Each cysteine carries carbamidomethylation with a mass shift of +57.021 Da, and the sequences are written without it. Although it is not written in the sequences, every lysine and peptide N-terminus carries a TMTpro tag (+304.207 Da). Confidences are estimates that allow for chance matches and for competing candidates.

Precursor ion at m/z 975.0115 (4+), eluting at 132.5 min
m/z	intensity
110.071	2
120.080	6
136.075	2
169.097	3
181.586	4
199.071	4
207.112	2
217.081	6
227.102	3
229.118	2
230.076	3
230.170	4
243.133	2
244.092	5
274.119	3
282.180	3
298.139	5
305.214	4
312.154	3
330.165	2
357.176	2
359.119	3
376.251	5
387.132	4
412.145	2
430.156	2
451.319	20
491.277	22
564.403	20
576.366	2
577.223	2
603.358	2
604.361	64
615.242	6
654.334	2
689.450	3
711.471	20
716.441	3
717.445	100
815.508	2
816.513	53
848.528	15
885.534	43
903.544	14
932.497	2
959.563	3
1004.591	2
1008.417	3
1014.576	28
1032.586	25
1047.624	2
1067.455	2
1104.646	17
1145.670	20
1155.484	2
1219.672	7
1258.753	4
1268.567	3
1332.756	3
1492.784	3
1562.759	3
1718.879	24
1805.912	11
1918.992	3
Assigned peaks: y1 (451.319), y2 (564.403), y3 (711.471), y4 (848.528), y6 (1047.624), y7 (1104.646), y8 (1219.672), y9 (1332.756), y10 (1492.784), y12 (1718.879), y13 (1805.912), y14 (1918.992), b1 (376.251), b2 (491.277), b3 (604.361), b4 (717.445), b5 (816.513), b6 (903.544), b7 (1032.586), b8 (1145.670), b9 (1258.753), y5-NH3 (959.563), b6-H2O (885.534), b7-H2O (1014.576), a3 (576.366), a4 (689.450), a7 (1004.591), int. SE-H2O (199.071), int. SE (217.081), int. PE (227.102), int. DI (229.118), int. DN (230.076), int. EL (243.133), int. NE (244.092), int. CL (274.119), int. SEL-H2O (312.154), int. SEL (330.165), int. NEL (357.176), int. DNE (359.119), int. PEC (387.132), int. ADNE (430.156), int. PECLD (615.242), immonium H (110.071), immonium F (120.080), tag ion (305.214)
Best hit: ADIIVSELLGSFADNELSPECLDGAQHFLK
Confidence: confident, 99%
Mods: only the fixed ones | Calculated monoisotopic mass: 3896.0163 Da | Bond coverage: 21 of 29 | Source protein: Protein arginine N-methyltransferase 5 (Prmt5, Q8CIG8) | Residues: 429-458 | Neutral mass: 3896.017 Da

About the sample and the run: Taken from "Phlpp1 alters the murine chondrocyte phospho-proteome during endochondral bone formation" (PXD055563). This one is from Mus musculus. Experimental condition: material: chondrocytes; extract: total protein (unenriched); fraction: 09. Enzyme used for proteolysis: trypsin. Instrument | Orbitrap Fusion Lumos.